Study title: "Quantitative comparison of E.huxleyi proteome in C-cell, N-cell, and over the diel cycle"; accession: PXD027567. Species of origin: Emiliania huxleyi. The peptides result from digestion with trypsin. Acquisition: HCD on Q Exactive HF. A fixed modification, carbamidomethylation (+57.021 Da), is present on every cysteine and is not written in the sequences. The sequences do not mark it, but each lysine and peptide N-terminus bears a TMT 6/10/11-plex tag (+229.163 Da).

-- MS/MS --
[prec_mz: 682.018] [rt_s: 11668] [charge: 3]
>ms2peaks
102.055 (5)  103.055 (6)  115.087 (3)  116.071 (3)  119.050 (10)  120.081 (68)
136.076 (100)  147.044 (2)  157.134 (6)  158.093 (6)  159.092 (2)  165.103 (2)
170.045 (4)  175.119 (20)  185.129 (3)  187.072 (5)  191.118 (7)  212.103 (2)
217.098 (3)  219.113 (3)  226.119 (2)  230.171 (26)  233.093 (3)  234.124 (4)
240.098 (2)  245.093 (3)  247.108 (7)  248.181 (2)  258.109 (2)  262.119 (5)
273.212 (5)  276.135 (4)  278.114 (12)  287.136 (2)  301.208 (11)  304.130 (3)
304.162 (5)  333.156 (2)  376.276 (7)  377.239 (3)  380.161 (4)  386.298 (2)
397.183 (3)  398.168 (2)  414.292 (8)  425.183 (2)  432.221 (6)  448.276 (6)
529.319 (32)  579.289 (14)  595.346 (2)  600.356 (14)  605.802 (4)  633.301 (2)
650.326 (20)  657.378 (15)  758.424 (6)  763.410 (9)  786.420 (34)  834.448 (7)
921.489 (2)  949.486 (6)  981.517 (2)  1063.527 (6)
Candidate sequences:
* AIDAGEYNFAIAFQER (almost certain)
Calculated mass: 2043.0264 Da | Cleavages seen: 15 of 15 | Neutral mass: 2043.032 Da
What each peak is: 175.119 = y1, 304.162 = y2, 432.221 = y3, 579.289 = y4, 650.326 = y5, 763.410 = y6, 834.448 = y7, 981.517 = y8, 301.208 = b1, 414.292 = b2, 529.319 = b3, 600.356 = b4, 657.378 = b5, 786.420 = b6, 949.486 = b7, 1063.527 = b8, 158.093 = y1-NH3, 287.136 = y2-NH3, 633.301 = y5-NH3, 273.212 = a1, 386.298 = a2, 758.424 = a6, 921.489 = a7, 157.134 = internal AI-CO, 185.129 = internal AI, 187.072 = internal DA, 191.118 = internal FA-CO, 219.113 = internal FA, 234.124 = internal NF-CO, 240.098 = internal QE-H2O, 258.109 = internal QE, 262.119 = internal NF, 276.135 = internal FQ, 278.114 = internal YN, 333.156 = internal NFA, 425.183 = internal YNF, 102.055 = imm(E), 120.081 = imm(F), 136.076 = imm(Y), 230.171 = intact tag